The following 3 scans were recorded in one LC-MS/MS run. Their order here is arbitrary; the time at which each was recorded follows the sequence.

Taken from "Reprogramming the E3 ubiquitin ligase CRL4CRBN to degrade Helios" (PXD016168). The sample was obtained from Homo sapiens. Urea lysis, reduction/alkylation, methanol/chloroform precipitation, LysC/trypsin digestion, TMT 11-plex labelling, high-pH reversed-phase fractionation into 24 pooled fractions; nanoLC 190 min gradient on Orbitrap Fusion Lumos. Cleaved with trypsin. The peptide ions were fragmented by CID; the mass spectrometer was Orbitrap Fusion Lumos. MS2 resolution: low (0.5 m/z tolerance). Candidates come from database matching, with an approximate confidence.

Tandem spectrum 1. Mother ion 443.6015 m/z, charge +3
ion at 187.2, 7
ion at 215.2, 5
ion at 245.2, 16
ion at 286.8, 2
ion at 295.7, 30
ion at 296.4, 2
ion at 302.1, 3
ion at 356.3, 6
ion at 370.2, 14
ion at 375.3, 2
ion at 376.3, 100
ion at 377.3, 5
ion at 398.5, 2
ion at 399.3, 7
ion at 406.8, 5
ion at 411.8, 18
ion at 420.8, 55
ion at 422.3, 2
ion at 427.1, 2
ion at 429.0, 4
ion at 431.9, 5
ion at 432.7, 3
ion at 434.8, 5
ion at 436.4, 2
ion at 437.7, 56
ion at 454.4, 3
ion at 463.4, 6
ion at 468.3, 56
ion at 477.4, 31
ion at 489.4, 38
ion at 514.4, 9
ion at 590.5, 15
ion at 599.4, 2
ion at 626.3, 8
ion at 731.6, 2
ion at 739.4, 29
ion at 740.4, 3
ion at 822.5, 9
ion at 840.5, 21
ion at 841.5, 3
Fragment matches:
  376.3 y1
  489.4 y2
  245.2 y2^2
  590.5 y3
  295.7 y3^2
  436.4 y6^2
  514.4 y7^2
  302.1 b2
  626.3 b5
  739.4 b6
  370.2 b6^2
  840.5 b7
  420.8 b7^2
  477.4 b8^2
  822.5 b7-H2O
  411.8 b7-H2O^2
  468.3 b8-H2O^2
  437.7 precursor-H2O^3
  377.3 y1+i
  740.4 b6+i
  841.5 b7+i
Peptide: DWRPAITIK(tmt) (near certain, 99%)
tR = 87.3 min

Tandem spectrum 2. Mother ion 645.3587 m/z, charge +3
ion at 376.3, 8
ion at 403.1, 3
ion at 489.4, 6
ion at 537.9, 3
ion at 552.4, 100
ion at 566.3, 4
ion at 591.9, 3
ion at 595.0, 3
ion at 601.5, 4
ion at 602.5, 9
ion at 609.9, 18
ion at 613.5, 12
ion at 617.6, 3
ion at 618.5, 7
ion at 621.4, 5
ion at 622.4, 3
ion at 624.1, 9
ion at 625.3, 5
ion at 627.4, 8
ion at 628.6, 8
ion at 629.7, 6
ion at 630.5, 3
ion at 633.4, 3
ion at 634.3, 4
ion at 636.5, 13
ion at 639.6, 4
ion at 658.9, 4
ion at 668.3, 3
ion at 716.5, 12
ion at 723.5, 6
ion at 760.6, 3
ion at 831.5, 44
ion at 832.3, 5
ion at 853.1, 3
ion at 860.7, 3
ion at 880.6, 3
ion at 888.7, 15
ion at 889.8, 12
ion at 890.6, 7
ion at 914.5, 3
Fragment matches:
  376.3 y1
  489.4 y2
  618.5 y3
  860.7 y5
  552.4 y7^2
  609.9 y8^2
  760.6 y11^2
  716.5 b5
  831.5 b6
  537.9 b8^2
  723.5 b11^2
  832.3 b6+i
Peptide: (tmt)-NASVDDSRLEELK(tmt) (near certain, 99%)
tR = 61.4 min

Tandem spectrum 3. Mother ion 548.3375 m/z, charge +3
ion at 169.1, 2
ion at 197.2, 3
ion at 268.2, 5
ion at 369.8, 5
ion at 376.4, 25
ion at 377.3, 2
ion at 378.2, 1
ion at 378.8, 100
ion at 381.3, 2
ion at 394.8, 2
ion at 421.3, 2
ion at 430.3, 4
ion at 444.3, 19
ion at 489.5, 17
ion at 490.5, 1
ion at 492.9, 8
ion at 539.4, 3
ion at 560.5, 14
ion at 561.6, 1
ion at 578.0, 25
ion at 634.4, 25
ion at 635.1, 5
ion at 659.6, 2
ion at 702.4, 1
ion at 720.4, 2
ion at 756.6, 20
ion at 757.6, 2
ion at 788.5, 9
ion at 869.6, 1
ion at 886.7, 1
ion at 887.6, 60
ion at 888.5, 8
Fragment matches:
  376.4 y1
  489.5 y2
  560.5 y3
  659.6 y4
  756.6 y5
  378.8 y5^2
  788.5 b5
  394.8 b5^2
  887.6 b6
  444.3 b6^2
  492.9 b7^2
  578.0 b9^2
  634.4 b10^2
  369.8 y5-H2O^2
  377.3 y1+i
  490.5 y2+i
  561.6 y3+i
  757.6 y5+i
  888.5 b6+i
Peptide: (tmt)-C(cam)LLDGVPVALK(tmt) (near certain, 99%)
tR = 176.1 min